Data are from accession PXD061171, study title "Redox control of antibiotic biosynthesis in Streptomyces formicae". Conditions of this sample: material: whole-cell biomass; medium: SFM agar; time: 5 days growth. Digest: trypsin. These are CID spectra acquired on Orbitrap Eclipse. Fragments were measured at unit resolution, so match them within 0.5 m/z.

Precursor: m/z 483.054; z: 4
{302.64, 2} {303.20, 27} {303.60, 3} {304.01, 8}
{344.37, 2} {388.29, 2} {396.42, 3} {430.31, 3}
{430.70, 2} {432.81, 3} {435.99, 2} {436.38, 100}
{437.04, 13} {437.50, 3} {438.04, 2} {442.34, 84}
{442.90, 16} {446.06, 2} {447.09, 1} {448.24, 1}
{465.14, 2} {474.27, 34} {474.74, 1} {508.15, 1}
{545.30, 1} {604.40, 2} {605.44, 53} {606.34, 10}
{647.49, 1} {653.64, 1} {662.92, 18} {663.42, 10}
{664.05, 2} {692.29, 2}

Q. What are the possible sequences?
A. (tmtpro)-GALTGSTK(tmtpro)PGK(tmtpro) (probable)

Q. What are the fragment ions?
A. y3^2+ (303.20) | b6^2+ (396.42) | y3 (605.44) | y3 iso1 (606.34) | b8^2+ (662.92)